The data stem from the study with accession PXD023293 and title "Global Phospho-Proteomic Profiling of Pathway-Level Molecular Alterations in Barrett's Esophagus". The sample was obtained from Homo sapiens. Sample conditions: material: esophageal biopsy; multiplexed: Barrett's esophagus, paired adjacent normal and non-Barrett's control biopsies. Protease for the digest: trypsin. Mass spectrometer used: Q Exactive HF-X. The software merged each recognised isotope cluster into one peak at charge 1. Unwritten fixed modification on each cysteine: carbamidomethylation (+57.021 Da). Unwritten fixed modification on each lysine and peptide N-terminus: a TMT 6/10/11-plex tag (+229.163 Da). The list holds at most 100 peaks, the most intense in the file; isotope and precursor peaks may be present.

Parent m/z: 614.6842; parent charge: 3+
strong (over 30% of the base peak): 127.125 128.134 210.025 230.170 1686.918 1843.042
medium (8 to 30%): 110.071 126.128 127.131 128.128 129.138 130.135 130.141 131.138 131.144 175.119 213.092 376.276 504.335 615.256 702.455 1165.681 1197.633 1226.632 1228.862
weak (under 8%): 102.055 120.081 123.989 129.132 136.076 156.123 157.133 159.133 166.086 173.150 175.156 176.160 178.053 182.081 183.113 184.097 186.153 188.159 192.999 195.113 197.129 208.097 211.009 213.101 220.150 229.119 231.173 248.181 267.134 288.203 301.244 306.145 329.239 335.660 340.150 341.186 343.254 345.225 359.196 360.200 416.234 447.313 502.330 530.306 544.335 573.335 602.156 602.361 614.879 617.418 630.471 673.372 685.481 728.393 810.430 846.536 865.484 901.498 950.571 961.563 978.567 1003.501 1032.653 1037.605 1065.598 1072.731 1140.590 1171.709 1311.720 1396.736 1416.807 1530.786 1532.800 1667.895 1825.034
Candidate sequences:
1) KDFESCLGAK [probable, 90%]
Formula: C73[13C]12H139N16[15N]3O23S
Calculated monoisotopic mass: 1841.0326 Da
Intensity explained: 50%
Bond coverage: 7 of 9
Annotation: 376.276 (y1 +K) | 447.313 (y2 +A) | 504.335 (y3 +G) | 617.418 (y4 +L) | 1140.590 (y8) | 702.455 (b2 +KD) | 978.567 (b4 +FE) | 1065.598 (b5 +S) | 950.571 (a4) | 1037.605 (a5) | 102.055 (imm. E) | 120.081 (imm. F) | 230.170 (intact tag) | 126.128 (tag reporter) | 127.125 (tag reporter) | 127.131 (tag reporter) | 128.128 (tag reporter) | 128.134 (tag reporter) | 129.132 (tag reporter) | 129.138 (tag reporter) | 130.135 (tag reporter) | 130.141 (tag reporter) | 131.138 (tag reporter) | 131.144 (tag reporter) | 231.173 (intact tag M+1)